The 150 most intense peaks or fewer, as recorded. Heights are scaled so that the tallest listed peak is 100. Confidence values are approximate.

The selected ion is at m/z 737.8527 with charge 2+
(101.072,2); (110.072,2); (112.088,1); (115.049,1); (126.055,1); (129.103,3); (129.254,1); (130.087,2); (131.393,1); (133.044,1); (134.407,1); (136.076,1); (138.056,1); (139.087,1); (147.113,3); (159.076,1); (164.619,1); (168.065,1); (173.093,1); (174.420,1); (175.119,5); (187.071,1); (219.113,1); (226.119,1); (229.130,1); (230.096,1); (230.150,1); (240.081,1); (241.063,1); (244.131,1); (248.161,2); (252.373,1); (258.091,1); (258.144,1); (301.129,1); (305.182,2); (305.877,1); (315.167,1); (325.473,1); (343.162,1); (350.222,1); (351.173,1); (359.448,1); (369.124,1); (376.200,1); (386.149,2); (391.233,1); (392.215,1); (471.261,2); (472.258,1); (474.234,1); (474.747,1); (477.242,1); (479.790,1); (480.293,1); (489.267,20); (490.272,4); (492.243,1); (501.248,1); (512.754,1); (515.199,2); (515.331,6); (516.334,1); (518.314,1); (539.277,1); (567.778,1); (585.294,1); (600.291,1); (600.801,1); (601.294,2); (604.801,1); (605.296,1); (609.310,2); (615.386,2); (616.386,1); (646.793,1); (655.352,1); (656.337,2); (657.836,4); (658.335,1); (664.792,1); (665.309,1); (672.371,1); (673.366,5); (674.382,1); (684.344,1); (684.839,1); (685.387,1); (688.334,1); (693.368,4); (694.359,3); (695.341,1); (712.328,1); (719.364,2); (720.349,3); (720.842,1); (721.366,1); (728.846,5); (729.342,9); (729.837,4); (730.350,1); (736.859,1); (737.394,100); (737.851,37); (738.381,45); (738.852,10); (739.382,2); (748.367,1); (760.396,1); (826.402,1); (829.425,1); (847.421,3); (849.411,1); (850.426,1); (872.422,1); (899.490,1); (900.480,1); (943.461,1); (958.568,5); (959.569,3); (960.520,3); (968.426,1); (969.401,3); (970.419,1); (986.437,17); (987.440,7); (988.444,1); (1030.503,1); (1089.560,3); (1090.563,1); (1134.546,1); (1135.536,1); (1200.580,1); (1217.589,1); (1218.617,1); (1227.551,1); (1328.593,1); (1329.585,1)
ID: C[Carbamidomethyl]PQELSRDPSGTK (very strong, 99%)
Bonds covered: 11 of 12 | Protein match: Condensin complex subunit 1 (NCAPD2, Q15021) | Position in protein: 286-298 | Neutral mass: 1473.691 Da | Order not shown by the fragments: R7-D8
Explained peaks: 147.113 y1, 248.161 y2, 305.182 y3, 392.215 y4, 489.267 y5, 760.396 y7, 847.421 y8, 960.520 y9, 1089.560 y10, 609.310 y11^2, 657.836 y12^2, 258.091 b2, 386.149 b3, 515.199 b4, 986.437 b8, 1227.551 b11, 1328.593 b12, 664.792 b12^2, 129.103 y1-18, 130.087 y1-17, 230.150 y2-18, 471.261 y5-18, 829.425 y8-18, 1200.580 y11-17, 600.801 y11-17^2, 240.081 b2-18, 369.124 b3-17, 968.426 b8-18, 969.401 b8-17, 133.044 a1, 230.096 a2, 728.846 prec-18^2, 729.342 prec-17^2, 737.851 prec^2, 159.076 internal GT, 226.119 internal PQ, 343.162 internal PSGT, 101.072 imm Q, 112.088 imm R-17, 490.272 y5+i, 658.335 y12^2+i, 729.837 prec-17^2+i, 987.440 b8+i, 988.444 b8+2i, 1090.563 y10+i, 1329.585 b12+i

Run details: Species sampled: Homo sapiens. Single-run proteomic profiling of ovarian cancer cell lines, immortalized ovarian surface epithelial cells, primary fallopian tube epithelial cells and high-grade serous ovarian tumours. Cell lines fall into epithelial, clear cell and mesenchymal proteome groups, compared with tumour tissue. Sample conditions: material: cell line; strain: KURAMOCHI. The digestion used trypsin. Fragmented using HCD.